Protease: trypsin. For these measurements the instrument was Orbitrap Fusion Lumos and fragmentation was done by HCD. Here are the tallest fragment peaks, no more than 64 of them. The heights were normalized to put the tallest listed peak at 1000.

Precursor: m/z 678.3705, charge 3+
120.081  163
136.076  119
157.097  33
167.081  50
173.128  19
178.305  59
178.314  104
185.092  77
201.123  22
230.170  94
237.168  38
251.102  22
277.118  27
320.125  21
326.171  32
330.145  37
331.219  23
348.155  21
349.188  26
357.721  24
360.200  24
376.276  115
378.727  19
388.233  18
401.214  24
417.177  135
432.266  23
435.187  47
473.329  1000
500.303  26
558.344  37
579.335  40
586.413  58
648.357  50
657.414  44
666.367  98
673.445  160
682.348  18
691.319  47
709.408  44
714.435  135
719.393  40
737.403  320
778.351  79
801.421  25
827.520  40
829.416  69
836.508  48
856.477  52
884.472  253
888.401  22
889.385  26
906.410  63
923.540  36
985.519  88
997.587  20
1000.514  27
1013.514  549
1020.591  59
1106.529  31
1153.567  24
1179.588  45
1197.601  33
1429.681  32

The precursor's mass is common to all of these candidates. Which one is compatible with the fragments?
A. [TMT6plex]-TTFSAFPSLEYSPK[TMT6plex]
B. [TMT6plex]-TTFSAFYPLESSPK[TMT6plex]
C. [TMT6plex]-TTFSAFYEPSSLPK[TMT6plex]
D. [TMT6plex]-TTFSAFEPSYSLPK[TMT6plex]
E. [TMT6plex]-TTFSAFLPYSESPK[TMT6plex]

Selected: D, [TMT6plex]-TTFSAFEPSYSLPK[TMT6plex]. Looking at matched b and y ions, we get 10 for A, 10 for B, 12 for C, 17 for D and 10 for E.

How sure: firm, 99%
Assignments: {"Imm-F": 120.081, "Imm-Y": 136.076, "int(PS-CO)": 157.097, "int(PS-H2O)": 167.081, "int(SL-CO)": 173.128, "int(PS)": 185.092, "int(SL)": 201.123, "cleaved tag": 230.170, "y2++": 237.168, "int(SY)": 251.102, "int(FE)": 277.118, "int(AFE-H2O)": 330.145, "b1": 331.219, "int(AFE)": 348.155, "y1": 376.276, "b2": 432.266, "int(SAFE)": 435.187, "y2": 473.329, "b3": 579.335, "y3": 586.413, "b4-H2O": 648.357, "b4": 666.367, "y4": 673.445, "a5": 709.408, "b5-H2O": 719.393, "b5": 737.403, "y12++": 801.421, "y5": 836.508, "a6": 856.477, "b6": 884.472, "y6": 923.540, "a7": 985.519, "b7": 1013.514, "y7": 1020.591, "b9-H2O": 1179.588, "b9": 1197.601, "b11-H2O": 1429.681}
Probably co-isolated: [TMT6plex]-GLASVGLTSLQSGMDNVR [z=3] - y3 388.233, b4 558.344, b5 657.414, y6 691.319, b6 714.435, y7 778.351, b7 827.520, y8 906.410, y10 1106.529